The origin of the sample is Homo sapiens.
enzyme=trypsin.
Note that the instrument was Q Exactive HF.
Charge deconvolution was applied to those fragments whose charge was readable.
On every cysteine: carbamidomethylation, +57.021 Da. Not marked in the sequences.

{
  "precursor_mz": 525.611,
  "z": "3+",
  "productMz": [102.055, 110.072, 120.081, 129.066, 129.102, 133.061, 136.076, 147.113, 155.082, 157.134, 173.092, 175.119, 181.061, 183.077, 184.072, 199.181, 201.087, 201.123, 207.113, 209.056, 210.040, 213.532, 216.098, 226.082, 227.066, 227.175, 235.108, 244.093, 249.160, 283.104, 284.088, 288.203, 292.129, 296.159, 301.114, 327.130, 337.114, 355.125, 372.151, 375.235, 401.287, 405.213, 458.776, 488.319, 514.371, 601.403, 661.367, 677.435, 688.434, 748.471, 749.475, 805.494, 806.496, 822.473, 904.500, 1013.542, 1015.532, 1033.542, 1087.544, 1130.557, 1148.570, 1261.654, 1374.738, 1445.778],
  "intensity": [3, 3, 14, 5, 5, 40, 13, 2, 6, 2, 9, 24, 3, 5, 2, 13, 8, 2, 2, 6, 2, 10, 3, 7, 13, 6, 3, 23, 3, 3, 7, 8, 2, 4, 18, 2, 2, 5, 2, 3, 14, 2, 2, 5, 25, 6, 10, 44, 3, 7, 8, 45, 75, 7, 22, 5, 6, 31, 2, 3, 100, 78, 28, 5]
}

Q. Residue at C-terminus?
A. Arginine [R].

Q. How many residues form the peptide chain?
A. Peptide length = 13 residues.

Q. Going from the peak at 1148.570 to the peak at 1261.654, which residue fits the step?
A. Gap of 113.084 observed, consistent with residue mass 113.084 for leucine or isoleucine (L/I).

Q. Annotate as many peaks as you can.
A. 175.119 -> y1 +R; 661.367 -> y5; 904.500 -> y7 +SR; 1033.542 -> y8 +E; 1148.570 -> y9 +D; 1261.654 -> y10 +L; 1374.738 -> y11 +L; 1445.778 -> y12 +A; 201.087 -> b2 +EA; 1015.532 -> y8-H2O; 1130.557 -> y9-H2O; 183.077 -> b2-H2O; 296.159 -> b3-H2O; 102.055 -> a1; 173.092 -> a2; 199.181 -> LL-CO internal; 227.175 -> LL internal; 120.081 -> immonium F

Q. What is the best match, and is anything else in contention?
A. EALLDESRPLFER
Certainty: very high

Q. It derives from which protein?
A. Deoxyhypusine hydroxylase (DOHH, Q9BU89), residues 163 to 175.